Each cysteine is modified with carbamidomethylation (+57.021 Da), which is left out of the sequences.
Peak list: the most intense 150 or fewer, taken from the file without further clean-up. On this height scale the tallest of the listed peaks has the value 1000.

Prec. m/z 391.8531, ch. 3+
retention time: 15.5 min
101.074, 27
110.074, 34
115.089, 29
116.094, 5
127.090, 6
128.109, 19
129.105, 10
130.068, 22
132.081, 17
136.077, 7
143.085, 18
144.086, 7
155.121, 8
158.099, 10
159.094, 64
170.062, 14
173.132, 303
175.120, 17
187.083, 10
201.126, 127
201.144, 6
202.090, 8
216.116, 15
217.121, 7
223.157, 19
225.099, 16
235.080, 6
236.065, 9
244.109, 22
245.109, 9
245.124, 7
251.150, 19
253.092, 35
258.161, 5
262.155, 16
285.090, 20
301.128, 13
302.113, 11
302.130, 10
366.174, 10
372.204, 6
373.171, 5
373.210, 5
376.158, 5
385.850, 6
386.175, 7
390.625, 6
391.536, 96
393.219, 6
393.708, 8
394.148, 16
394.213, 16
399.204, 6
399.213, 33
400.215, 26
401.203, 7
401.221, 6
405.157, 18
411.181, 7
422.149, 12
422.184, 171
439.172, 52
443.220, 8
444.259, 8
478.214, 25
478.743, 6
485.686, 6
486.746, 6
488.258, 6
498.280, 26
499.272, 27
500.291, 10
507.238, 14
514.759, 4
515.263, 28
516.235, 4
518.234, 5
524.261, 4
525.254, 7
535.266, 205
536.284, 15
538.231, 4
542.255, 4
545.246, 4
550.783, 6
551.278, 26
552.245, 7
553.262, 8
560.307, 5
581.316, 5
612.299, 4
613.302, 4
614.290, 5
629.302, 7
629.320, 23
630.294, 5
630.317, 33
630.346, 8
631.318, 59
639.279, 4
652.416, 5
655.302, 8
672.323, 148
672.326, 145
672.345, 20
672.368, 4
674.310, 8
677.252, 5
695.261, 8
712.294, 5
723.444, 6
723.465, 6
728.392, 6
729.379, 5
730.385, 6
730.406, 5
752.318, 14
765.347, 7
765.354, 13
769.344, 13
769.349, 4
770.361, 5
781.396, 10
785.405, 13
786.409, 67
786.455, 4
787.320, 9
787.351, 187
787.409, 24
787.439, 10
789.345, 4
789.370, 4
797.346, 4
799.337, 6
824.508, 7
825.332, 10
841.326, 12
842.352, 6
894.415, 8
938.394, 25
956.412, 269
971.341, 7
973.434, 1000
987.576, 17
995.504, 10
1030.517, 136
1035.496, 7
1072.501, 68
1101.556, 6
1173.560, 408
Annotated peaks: y1 +R at 175.12; y2 +S at 262.16; y3 +C at 422.18; y4 +L at 535.27; y5 +H at 672.32; y6 +D at 787.35; y7 +W at 973.43; y8 +V at 1072.50; b2 +TV at 201.13; b5 +WDH at 639.28; y2-17 at 245.12; y3-17 at 405.16; y4-17 at 518.23; y5-17 at 655.30; y6-18 at 769.34; y7-17 at 956.41; y7-18^2+ at 478.21; a2 at 173.13; precursor-18^3+ at 385.85; precursor-17^3+ at 386.18; internal HL-28 at 223.16; internal DH-28 at 225.10; internal HL at 251.15; internal DH at 253.09; internal WD at 302.11; internal HLC at 411.18; internal WDH at 439.17; H immonium at 110.07; W immonium at 159.09
Putative peptide: TVWDHLCSR [0.99]
Modified residues: only the fixed ones | Molecular formula: C50H76N16O15S | Mass error: -1.9 ppm | Matched intensity: 58% | Backbone bonds with an ion: 8 of 8 | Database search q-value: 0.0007 | Measured neutral mass: 1172.537 Da

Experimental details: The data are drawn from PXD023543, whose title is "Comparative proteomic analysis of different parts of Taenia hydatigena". Sample species: Taenia hydatigena. The study compares the proteomes of two parts of the larval cyst (Cysticercus tenuicollis) of the canine tapeworm Taenia hydatigena: the scolex (CS) and the cyst without the scolex (CWS). The cysts were collected from the mesentery of slaughtered sheep and profiled by label-free LC-MS/MS, with selected proteins validated by Western blotting. Proteins were proteolysed with trypsin. Spectra from TripleTOF 5600.